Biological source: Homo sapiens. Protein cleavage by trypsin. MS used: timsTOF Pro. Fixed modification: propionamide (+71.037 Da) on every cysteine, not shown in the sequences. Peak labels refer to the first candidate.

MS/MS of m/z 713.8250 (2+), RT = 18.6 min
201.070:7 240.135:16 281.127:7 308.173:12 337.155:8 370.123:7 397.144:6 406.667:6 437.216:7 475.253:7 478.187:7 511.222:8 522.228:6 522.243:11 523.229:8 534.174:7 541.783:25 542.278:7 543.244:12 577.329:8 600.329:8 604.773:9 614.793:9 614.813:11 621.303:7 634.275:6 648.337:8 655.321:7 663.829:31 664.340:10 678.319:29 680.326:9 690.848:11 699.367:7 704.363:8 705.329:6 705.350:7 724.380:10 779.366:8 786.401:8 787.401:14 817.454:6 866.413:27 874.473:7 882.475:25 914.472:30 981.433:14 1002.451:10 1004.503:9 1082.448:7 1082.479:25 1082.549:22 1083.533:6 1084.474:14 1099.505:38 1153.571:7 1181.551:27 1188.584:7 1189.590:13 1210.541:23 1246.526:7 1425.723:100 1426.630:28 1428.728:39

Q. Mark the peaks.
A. 522.228 is y4; 621.303 is y5 +V; 678.319 is y6 +G; 779.366 is y7 +T; 866.413 is y8 +S; 981.433 is y9 +D; 1082.479 is y10 +T; 1181.551 is y11 +V; 1426.630 is precursor

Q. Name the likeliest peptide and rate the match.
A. ACVTDSTGVSNCK [confident]

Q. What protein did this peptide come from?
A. Claudin-10 (CLDN10, P78369), residues 52 to 64.